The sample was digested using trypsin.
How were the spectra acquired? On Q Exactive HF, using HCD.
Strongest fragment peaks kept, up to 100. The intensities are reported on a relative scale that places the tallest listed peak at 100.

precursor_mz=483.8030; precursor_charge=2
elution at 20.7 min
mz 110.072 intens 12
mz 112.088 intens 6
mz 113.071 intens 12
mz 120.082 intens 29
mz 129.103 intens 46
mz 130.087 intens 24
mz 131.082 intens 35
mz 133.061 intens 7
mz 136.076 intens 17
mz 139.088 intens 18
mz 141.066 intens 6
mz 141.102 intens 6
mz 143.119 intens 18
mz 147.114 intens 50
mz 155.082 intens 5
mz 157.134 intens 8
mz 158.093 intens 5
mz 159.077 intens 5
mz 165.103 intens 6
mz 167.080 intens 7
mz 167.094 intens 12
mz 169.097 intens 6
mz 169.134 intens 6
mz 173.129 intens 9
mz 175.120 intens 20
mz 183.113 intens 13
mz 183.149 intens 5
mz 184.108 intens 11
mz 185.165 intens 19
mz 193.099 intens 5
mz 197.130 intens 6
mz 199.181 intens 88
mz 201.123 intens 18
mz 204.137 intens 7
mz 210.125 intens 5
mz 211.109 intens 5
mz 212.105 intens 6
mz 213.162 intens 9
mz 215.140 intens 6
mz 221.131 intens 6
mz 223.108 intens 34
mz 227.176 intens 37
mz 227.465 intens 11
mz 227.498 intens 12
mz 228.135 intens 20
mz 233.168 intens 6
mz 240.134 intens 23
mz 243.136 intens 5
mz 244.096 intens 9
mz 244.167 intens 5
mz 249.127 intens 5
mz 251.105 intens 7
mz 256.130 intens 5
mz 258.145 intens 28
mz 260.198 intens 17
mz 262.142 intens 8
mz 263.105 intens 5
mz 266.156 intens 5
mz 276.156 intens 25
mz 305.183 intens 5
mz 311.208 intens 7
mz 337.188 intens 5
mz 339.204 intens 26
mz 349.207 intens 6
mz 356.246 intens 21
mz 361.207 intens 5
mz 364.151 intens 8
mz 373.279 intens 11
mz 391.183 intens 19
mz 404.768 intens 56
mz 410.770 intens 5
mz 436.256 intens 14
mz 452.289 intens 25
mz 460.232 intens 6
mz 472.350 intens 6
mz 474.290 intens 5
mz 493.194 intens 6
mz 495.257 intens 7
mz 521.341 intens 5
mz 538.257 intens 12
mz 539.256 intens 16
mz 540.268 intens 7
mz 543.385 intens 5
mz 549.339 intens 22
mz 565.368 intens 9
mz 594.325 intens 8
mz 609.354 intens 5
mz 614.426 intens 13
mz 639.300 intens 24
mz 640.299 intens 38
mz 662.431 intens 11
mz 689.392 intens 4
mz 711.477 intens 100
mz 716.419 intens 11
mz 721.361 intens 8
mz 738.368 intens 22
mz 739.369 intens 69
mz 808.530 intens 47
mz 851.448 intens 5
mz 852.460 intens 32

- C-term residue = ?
  Lysine, symbol K.

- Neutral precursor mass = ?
  First m/z − 1.00728, then × 2: 965.591 Da.

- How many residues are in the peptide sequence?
  A total of 9 residues.

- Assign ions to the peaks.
  y1-H2O (129.103), y1-NH3 (130.087), a1 (131.082), y1 (147.114), b1 (159.077), a2 (228.135), internal PAA (240.134), b2 (256.130), y2 (260.198), internal PPAA (337.188), internal PAAV (339.204), y7++ (356.246), y3 (373.279), y8++ (404.768), internal PPAAV (436.256), internal PAAVL (452.289), y4 (472.350), b5 (495.257), y5 (543.385), internal PPAAVL (549.339), internal PAAVLL (565.368), b6 (594.325), y6 (614.426), y7 (711.477), y8 (808.530)

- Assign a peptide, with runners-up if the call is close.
  [+57.0215]-TPPAAVLLK
Estimated probability: 85%